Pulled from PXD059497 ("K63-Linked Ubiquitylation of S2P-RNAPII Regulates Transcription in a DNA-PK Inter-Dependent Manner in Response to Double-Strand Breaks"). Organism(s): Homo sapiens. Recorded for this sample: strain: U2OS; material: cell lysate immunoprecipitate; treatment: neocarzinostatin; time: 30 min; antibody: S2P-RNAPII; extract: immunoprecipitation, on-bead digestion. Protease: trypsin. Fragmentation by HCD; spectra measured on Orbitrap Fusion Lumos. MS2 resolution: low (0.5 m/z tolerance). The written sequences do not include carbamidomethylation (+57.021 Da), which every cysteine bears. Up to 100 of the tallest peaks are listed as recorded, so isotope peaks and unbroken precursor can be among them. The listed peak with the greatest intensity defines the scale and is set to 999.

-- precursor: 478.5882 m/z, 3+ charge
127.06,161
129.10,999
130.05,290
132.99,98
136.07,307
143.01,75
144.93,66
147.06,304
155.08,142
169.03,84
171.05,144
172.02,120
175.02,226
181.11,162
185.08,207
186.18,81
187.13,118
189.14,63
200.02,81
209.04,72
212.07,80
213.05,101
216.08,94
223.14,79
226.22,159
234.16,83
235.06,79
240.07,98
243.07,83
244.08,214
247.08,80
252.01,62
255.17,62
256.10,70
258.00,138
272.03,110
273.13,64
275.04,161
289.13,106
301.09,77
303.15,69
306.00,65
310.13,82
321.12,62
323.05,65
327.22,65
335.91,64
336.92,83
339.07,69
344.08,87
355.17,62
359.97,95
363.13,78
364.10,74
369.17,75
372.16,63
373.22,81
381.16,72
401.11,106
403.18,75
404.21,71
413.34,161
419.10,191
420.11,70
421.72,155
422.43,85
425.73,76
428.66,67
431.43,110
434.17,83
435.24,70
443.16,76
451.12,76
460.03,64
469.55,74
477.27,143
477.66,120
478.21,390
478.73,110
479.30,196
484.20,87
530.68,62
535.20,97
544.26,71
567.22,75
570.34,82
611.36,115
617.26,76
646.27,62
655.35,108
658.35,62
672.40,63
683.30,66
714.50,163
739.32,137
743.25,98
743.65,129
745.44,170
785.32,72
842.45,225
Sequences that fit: {"GNEYQPSNIKRK": "confident"}
PTMs: none | Molecular formula: C61H100N20O20 | Theoretical neutral mass: 1432.7423 Da | Intensity explained: 22% | Measured neutral mass: 1432.743 Da | Residues whose order the peaks leave open: G1-E3, Y4-Q5
Interpreted peaks: 129.10 (y1-H2O); 136.07 (immonium Y); 147.06 (y1); 842.45 (y7); 745.44 (y6); 421.72 (y7++ or y10+++); 431.43 (y3); 373.22 (y6++); 301.09 (b3); 544.26 (y4); 303.15 (y2); 658.35 (y5)